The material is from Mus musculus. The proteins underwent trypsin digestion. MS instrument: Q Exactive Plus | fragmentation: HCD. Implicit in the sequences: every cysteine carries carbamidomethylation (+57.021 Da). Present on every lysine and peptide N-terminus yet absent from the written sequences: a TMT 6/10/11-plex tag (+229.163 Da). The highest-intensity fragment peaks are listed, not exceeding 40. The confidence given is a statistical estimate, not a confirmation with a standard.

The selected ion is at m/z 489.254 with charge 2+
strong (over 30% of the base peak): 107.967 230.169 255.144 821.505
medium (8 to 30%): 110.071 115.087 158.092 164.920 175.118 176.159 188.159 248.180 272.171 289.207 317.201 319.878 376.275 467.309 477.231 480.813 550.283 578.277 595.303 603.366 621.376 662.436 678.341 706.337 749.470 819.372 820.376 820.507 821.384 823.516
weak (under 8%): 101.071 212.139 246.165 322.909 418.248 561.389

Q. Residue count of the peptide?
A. 7 amino acid residues.

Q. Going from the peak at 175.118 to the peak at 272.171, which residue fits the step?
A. The gap equals 97.053 and corresponds to proline (P), which has a residue mass of 97.053.

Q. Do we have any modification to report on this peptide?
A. Modifications to report: none.

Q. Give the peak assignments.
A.
y(1)+ +R: 175.118
y(2)+ +P: 272.171
b(1)+ +S: 317.201
b(2)+ +C: 477.231
b(3)+ +T: 578.277
b(5)+ +GA: 706.337
y(1)-NH3+: 158.092
y(2)-NH3+: 255.144
a(1)+: 289.207
a(3)+: 550.283
a(5)+: 678.341
intact tag: 230.169

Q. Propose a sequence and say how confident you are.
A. SCTGAPR
How sure: probable

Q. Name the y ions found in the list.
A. y1 and y2.

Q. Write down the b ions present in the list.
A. b1, b2, b3 and b5.

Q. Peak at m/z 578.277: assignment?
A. That's b(3)+ at m/z 578.277, in other words the first 3 residues (SCT), charge 1+.